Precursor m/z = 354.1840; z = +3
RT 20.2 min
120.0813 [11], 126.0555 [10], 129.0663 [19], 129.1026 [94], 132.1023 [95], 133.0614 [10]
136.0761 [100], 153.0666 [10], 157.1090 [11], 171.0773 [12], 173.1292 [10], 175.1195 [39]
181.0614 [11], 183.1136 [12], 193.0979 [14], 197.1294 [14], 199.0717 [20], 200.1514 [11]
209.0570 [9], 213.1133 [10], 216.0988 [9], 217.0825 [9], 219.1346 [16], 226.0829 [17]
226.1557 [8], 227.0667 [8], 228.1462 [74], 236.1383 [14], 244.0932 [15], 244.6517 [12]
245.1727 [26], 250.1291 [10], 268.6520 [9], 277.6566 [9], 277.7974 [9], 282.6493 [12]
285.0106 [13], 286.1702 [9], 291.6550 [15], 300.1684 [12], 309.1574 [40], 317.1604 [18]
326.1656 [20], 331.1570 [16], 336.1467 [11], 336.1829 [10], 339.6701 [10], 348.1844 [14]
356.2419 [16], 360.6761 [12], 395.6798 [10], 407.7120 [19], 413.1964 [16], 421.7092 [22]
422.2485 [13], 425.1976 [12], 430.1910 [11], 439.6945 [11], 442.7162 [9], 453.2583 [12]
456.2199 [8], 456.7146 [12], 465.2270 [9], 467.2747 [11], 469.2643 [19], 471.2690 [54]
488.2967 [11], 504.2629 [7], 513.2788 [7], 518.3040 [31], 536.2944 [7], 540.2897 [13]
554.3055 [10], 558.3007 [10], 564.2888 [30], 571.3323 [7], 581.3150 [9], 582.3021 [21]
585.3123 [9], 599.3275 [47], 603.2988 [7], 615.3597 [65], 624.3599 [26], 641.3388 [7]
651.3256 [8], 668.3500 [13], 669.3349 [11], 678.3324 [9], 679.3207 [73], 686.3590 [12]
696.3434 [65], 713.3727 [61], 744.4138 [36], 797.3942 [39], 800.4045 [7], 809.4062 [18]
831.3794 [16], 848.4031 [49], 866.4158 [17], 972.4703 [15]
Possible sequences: {"RAKDQNESL": "near certain, 99%"}
Formula: C42H73N15O17 | Theoretical neutral mass: 1059.5309 Da | Error: -0.7 ppm | Matched intensity: 30% | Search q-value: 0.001 | Residues the ladder does not order: R1-A2
Peaks accounted for: 132.1023: y1, 219.1346: y2, 228.1462: b2, 356.2419: b3, 471.2690: b4, 236.1383: b4²⁺, 599.3275: b5, 300.1684: b5²⁺, 713.3727: b6, 421.7092: b7²⁺, 465.2270: b8²⁺, 453.2583: b4-H2O, 581.3150: b5-H2O, 582.3021: b5-NH3, 291.6550: b5-NH3²⁺, 696.3434: b6-NH3, 413.1964: b7-NH3²⁺, 456.2199: b8-H2O²⁺, 456.7146: b8-NH3²⁺, 200.1514: a2, 571.3323: a5, 348.1844: parent-H2O³⁺

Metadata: Source species: Homo sapiens. Sample details: material: lung tumor tissue; clinical group: non-small cell lung carcinoma; extract: MHC class I immunoprecipitation (W6/32), eluted peptides. The peptides under study were measured in the absence of a protease digestion step. These spectra were measured on orbitrap.